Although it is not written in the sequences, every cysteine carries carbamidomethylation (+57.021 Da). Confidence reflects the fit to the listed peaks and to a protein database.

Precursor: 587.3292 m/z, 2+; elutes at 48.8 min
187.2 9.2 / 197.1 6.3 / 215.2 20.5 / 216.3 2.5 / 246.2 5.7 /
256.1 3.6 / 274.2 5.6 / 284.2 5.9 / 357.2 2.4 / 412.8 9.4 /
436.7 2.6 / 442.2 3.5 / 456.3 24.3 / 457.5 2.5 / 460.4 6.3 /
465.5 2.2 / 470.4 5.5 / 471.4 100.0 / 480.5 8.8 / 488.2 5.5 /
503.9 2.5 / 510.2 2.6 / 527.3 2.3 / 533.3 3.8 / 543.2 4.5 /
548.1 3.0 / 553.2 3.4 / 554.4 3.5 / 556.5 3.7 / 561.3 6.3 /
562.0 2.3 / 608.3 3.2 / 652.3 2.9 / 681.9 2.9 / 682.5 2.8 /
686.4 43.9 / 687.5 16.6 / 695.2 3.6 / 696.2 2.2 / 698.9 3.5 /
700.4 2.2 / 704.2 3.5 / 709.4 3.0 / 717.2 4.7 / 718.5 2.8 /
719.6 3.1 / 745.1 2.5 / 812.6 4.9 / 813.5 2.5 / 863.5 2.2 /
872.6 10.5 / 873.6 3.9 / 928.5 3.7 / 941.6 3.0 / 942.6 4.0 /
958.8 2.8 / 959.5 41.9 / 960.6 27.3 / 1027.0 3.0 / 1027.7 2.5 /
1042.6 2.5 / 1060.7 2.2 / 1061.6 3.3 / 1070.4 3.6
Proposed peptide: ITSWTEPIVK
Estimated confidence: 99%
PTMs: none
Formula: C55H88N12O16
Precursor error: -0.2 ppm
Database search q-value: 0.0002
Order not fixed by the main ion series: I1-T2, T5-E6, P7-I8
Matched peaks: 187.2 a2 | 197.1 b2-H2O | 215.2 b2 | 246.2 y2 | 274.2 a3 | 284.2 b3-H2O | 456.3 y4 | 457.5 y4 13C | 471.4 y8-H2O++ | 480.5 y8++ | 488.2 b4 | 686.4 y6 | 687.5 y6 13C | 700.4 b6-H2O | 872.6 y7 | 873.6 y7 13C | 928.5 b8 | 941.6 y8-H2O | 959.5 y8 | 960.6 y8 13C | 1027.7 b9 | 1042.6 y9-H2O

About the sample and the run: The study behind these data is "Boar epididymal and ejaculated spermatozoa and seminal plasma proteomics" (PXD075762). Derived from Sus scrofa domesticus. enzyme=trypsin. Instrument: LTQ Orbitrap Velos, CID. MS2 resolution: low (0.5 m/z tolerance).